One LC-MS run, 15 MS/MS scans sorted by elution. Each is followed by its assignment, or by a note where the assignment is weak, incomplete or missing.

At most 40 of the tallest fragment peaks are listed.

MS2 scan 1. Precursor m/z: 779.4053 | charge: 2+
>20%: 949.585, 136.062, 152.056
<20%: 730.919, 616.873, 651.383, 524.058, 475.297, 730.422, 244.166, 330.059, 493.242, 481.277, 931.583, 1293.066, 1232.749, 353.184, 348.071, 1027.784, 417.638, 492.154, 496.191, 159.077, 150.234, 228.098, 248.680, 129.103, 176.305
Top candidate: SAS[+79.9663]PSVPGPTKPKPK (90%)
Peak labels: y2 (244.166), y9 (949.585), y9(2+) (475.297), y12 (1232.749), y12(2+) (616.873), b2 (159.077), y1-H2O (129.103), y9-H2O (931.583), y13-H3PO4(2+) (651.383), b3-H3PO4 (228.098), b5-H2O (492.154), precursor-H3PO4(2+) (730.422), internal PGPT (353.184), internal PGPTK (481.277)

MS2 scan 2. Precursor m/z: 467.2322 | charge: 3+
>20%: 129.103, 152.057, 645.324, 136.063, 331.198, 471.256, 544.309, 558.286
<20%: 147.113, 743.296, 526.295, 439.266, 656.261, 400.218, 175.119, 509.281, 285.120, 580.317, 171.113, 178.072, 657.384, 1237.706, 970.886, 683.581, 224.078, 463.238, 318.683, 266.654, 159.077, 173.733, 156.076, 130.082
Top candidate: KIQSSLSSAS[+79.9663]PSK (98%)
Peak labels: y1 (147.113), y3 (331.198), y5(2+) (285.120), y6 (656.261), y7 (743.296), b5 (544.309), b6 (657.384), y1-H2O (129.103), y4-H3PO4 (400.218), y5-H3PO4 (471.256), y6-H3PO4 (558.286), y7-H3PO4 (645.324), b4-H2O (439.266), b5-H2O (526.295), internal SA (159.077)

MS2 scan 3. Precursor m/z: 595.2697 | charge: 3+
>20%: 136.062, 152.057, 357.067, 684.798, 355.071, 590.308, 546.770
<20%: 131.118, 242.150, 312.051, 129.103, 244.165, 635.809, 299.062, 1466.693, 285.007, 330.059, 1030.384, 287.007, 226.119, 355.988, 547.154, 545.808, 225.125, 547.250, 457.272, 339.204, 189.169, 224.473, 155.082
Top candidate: IQSSPGALSEDKC[+57.0215]S[+79.9663]PK (75%) or IQSSPGALS[+79.9663]EDKC[+57.0215]SPK (15%)
The fragments leave the site open.
Peak labels under the best match: y2 (244.165), y8 (1030.384), y12(2+) (684.798), b2 (242.150), y1-H2O (129.103), y12-H3PO4(2+) (635.809), b2-NH3 (225.125)

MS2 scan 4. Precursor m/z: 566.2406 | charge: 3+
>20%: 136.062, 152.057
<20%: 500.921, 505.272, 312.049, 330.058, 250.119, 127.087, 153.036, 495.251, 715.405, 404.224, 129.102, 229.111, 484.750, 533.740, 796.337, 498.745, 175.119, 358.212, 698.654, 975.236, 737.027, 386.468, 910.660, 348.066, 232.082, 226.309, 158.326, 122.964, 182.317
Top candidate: [-17.0265]-QS[+79.9663]PSSKHS[+79.9663]PLTASAR (50%) or [-17.0265]-QSPSS[+79.9663]KHS[+79.9663]PLTASAR (10%) or [-17.0265]-QS[+79.9663]PSS[+79.9663]KHSPLTASAR (10%) or [-17.0265]-QSPS[+79.9663]SKHS[+79.9663]PLTASAR (10%)
The fragments leave the site open.
Peak labels under the best match: y1 (175.119), y4 (404.224), y5 (505.272), y7 (715.405), y7(2+) (358.212)

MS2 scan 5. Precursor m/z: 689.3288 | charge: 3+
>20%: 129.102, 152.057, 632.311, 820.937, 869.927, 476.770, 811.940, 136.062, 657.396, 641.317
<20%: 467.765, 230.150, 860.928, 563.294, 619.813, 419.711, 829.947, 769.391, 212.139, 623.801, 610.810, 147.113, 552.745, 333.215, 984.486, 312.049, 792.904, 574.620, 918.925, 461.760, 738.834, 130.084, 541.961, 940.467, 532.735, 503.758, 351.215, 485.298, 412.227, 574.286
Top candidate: TKPPRPDS[+79.9663]PATT[+79.9663]PNISVK (70%) or TKPPRPDS[+79.9663]PAT[+79.9663]TPNISVK (10%) or TKPPRPDSPAT[+79.9663]T[+79.9663]PNISVK (10%)
The fragments leave the site open.
Peak labels under the best match: y1 (147.113), y3 (333.215), y6 (657.396), y7(2+) (419.711), y16(2+) (918.925), b2 (230.150), y1-H2O (129.102), y1-NH3 (130.084), y16-H3PO4(2+) (869.927), b2-H2O (212.139)

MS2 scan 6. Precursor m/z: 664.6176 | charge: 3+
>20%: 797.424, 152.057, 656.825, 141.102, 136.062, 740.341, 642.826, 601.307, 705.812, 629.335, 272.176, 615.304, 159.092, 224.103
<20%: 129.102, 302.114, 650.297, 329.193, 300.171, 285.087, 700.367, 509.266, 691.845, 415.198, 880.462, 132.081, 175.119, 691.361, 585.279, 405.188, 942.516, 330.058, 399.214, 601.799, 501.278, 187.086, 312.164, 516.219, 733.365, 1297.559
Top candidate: IWDPT[+79.9663]PSHT[+79.9663]PAGAATPGR (98%)
Peak labels: y1 (175.119), y3 (329.193), y5 (501.278), y7 (629.335), y8 (700.367), y9 (797.424), y9(2+) (399.214), y13(2+) (650.297), b2 (300.171), b3 (415.198), y3-NH3 (312.164), y10-H3PO4 (880.462), y11-H3PO4(2+) (509.266), y13-H3PO4(2+) (601.307), y15-H3PO4(2+) (740.341), a2 (272.176), internal WD (302.114), imm. W (159.092)

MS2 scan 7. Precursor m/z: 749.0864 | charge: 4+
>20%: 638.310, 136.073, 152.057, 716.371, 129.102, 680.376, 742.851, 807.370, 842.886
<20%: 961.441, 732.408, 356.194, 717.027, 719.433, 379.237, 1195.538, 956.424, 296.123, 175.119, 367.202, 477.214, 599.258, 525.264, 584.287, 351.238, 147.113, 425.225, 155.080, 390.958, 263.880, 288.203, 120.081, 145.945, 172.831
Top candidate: IS[+79.9663]PVPSPESAYTAETTSPHPSHDGSSFK (85%)
Peak labels: y1 (147.113), y5 (525.264), y9 (961.441), y11 (1195.538), y14(2+) (742.851), y15(2+) (807.370), y16(2+) (842.886), b4 (477.214), y1-H2O (129.102), b4-H3PO4 (379.237), b9-H2O (956.424), imm. F (120.081)

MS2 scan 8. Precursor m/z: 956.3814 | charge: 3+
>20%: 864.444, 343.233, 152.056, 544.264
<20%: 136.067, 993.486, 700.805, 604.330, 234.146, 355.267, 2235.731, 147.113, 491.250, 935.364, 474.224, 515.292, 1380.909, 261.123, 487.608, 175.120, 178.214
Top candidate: LPQQDHT[+79.9663]TTTDS[+79.9663]EMEEPYLQESK (15%) or LPQQDHTT[+79.9663]TTDS[+79.9663]EMEEPYLQESK (15%) or LPQQDHTTT[+79.9663]TDS[+79.9663]EMEEPYLQESK (15%) or LPQQDHTTTT[+79.9663]DS[+79.9663]EMEEPYLQESK (10%)
The fragments leave the site open.
Peak labels under the best match: y1 (147.113), y2 (234.146), y4 (491.250), y5 (604.330), y7 (864.444), y8 (993.486), y4-NH3 (474.224), internal PY (261.123)

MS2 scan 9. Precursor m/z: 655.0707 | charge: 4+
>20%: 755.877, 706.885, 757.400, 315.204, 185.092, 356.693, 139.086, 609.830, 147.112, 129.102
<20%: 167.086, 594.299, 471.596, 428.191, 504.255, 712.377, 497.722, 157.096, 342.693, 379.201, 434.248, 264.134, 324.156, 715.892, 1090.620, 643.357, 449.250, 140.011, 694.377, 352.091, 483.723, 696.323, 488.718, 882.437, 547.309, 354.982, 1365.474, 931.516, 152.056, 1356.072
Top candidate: SPS[+79.9663]PPLPTHIPPEPPRT[+79.9663]PPFPAK (75%) or S[+79.9663]PSPPLPTHIPPEPPRT[+79.9663]PPFPAK (10%)
The fragments leave the site open.
Peak labels under the best match: y1 (147.112), y3 (315.204), y10(2+) (594.299), y13(2+) (755.877), y13(3+) (504.255), b2 (185.092), b3 (352.091), b9(2+) (497.722), y1-H2O (129.102), y11-H3PO4(2+) (609.830), y13-H3PO4(2+) (706.885), b9-H2O(2+) (488.718), b16-NH3(2+) (882.437), a2 (157.096), internal PPE (324.156), internal LPTH (449.250), internal PPLPTH (643.357)

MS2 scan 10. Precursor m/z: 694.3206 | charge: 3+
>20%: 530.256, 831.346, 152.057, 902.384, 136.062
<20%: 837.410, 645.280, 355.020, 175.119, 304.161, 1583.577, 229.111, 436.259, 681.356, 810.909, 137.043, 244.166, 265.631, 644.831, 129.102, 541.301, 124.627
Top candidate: AAVQELSSS[+79.9663]ILAGEDPEER (40%) or AAVQELS[+79.9663]SSILAGEDPEER (30%) or AAVQELSS[+79.9663]SILAGEDPEER (15%)
The fragments leave the site open.
Peak labels under the best match: y1 (175.119), y2 (304.161), y4 (530.256), y4(2+) (265.631), y5 (645.280), y7 (831.346), y8 (902.384), b7-H2O (681.356)

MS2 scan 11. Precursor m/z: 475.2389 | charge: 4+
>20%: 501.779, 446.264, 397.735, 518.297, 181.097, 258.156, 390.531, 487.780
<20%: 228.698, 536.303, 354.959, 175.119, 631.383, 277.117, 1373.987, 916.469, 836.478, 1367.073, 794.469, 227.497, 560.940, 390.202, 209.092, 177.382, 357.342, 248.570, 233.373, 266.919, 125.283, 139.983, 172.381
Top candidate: KFELLPT[+79.9663]PPLS[+79.9663]PSRR (90%)
Peak labels: y1 (175.119), y4(2+) (258.156), b4 (518.297), b5 (631.383), y7-H3PO4 (794.469), y7-H3PO4(2+) (397.735), y8-H3PO4(2+) (446.264), internal FEL (390.202)

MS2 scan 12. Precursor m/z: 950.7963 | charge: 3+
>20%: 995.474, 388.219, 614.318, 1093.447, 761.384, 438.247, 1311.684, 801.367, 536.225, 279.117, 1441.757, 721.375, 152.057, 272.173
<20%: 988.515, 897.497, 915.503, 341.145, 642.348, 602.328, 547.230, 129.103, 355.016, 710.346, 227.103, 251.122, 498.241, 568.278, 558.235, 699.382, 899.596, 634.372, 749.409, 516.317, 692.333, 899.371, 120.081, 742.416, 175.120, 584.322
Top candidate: KVVGSMPT[+79.9663]AGSAGSVPENLNLFPEPGSK (30%) or KVVGSMPTAGS[+79.9663]AGSVPENLNLFPEPGSK (25%) or KVVGSMPTAGSAGS[+79.9663]VPENLNLFPEPGSK (25%)
The fragments leave the site open.
Peak labels under the best match: y4 (388.219), y6 (614.318), y7 (761.384), y9 (988.515), y13 (1441.757), y13(2+) (721.375), b6 (602.328), b7 (699.382), y1-H2O (129.103), b6-H2O (584.322), b15-H3PO4 (1311.684), internal PEN (341.145), internal PENLN (568.278), imm. F (120.081)

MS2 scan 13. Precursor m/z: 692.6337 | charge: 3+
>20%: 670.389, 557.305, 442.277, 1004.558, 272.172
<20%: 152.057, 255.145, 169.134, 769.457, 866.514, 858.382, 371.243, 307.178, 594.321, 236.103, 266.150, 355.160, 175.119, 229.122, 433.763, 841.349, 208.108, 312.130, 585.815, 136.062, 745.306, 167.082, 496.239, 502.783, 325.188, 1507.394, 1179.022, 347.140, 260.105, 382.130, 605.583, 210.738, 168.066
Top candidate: AGMSSNQS[+79.9663]ISS[+79.9663]PVLDAVPR (25%) or AGMSS[+79.9663]NQSISS[+79.9663]PVLDAVPR (25%) or AGMSSNQSIS[+79.9663]S[+79.9663]PVLDAVPR (25%) or AGMSS[+79.9663]NQSIS[+79.9663]SPVLDAVPR (10%)
The fragments leave the site open.
Peak labels under the best match: y1 (175.119), y2 (272.172), y3 (371.243), y4 (442.277), y5 (557.305), y6 (670.389), y7 (769.457), y8 (866.514), y8(2+) (433.763), b3 (260.105), b4 (347.140), y2-NH3 (255.145), b8-H3PO4 (745.306), b9-H3PO4 (858.382)

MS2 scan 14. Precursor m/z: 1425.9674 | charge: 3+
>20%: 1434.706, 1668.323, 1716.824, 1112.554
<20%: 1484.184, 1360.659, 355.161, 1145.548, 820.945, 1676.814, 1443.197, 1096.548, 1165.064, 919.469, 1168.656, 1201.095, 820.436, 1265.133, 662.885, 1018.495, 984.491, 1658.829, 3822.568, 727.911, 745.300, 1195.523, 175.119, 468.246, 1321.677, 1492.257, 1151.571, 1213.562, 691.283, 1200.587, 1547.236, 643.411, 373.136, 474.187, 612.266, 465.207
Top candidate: EAATQEDPEQLPELEAHGVS[+79.9663]ES[+79.9663]EGEERPVAEEEILLR (90%)
Peak labels: y1 (175.119), y5 (643.411), y10 (1168.656), y11(2+) (662.885), y14(2+) (820.436), b7 (745.300), y16-H3PO4(2+) (919.469), b4-H2O (355.161), b6-H2O (612.266), b11-NH3 (1195.523)

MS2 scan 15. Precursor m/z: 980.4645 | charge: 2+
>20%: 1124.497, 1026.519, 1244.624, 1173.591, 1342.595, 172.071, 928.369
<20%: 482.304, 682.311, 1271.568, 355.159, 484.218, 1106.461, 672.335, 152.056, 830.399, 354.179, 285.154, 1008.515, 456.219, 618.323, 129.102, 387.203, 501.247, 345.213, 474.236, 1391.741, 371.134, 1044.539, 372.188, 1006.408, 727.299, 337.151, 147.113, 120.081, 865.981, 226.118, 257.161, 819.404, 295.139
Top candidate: GNISFVAFPVSNTNS[+79.9663]PTK (85%) or GNISFVAFPVSNT[+79.9663]NSPTK (10%)
The fragments leave the site open.
Peak labels under the best match: y1 (147.113), y3 (345.213), y6 (727.299), y8 (928.369), y10 (1124.497), y11 (1271.568), y12 (1342.595), b2 (172.071), b3 (285.154), b4 (372.188), b6 (618.323), y1-H2O (129.102), y8-H3PO4 (830.399), y10-H3PO4 (1026.519), y11-H3PO4 (1173.591), y12-H3PO4 (1244.624), b4-H2O (354.179), b4-NH3 (355.159), b5-H2O (501.247), b7-NH3 (672.335), b8-NH3 (819.404), a3 (257.161), imm. F (120.081)

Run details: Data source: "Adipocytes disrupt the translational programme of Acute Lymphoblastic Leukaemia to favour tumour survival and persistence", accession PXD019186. This one is from Homo sapiens. Experimental condition: strain: Nalm-6; material: leukaemia cells isolated from co-culture; health: acute lymphoblastic leukaemia; medium: RPMI 1640 with 10% FBS; extract: phosphopeptides (TiO2 enrichment). The protein sample was treated with trypsin for digestion. The peptides were measured on Q Exactive.